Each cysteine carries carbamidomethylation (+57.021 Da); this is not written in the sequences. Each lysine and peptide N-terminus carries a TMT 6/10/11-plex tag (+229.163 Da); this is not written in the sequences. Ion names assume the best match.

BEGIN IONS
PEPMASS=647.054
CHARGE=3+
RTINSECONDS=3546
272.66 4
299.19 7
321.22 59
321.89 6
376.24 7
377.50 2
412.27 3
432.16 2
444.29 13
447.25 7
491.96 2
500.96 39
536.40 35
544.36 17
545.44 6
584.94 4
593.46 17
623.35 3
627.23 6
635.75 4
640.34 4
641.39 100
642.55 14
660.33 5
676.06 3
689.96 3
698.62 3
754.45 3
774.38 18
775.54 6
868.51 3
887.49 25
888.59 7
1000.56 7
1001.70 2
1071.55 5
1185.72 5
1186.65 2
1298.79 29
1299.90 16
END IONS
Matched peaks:
- y4+, 641.39
- y4++, 321.22
- b7++, 500.96
- b8++, 536.40
- b10+, 1298.79
- b6+, 887.49
- b5+, 774.38
- y3+, 544.36
- b9++, 593.46
- b10+ isotope, 1299.90
- y4+ isotope, 642.55
- b6++, 444.29
- b6+ isotope, 888.59
- y1+, 376.24
- b7+, 1000.56
- y2+, 447.25
- b5+ isotope, 775.54
- b8+, 1071.55
- b4+, 660.33
- b9+, 1185.72
- y3++, 272.66
- y10++, 640.34
- y4-H2O+, 623.35
- b11++, 698.62
- y6+, 868.51
- b7+ isotope, 1001.70
- b9+ isotope, 1186.65
- b2+, 432.16
ID: MALDNLLANLPPAK - confident, 99%
Modifications: only the fixed ones | Calculated mass: 1938.1378 Da | Intensity explained: 90% | Bonds covered: 11 of 13 | Source protein: GTPase-activating protein and VPS9 domain-containing protein 1 (GAPVD1, Q14C86) | Residues: 435-448 | Organism: Homo sapiens | Measured neutral mass: 1938.140 Da | Order not fixed by the main ion series: M1-A2, L3-D4

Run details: Sampled organism(s): Homo sapiens. Sample details: material: cell line lysate. Digestion: trypsin. MS instrument: Orbitrap Fusion | fragmentation: CID. Low-resolution MS/MS; allow 0.5 m/z on fragment masses.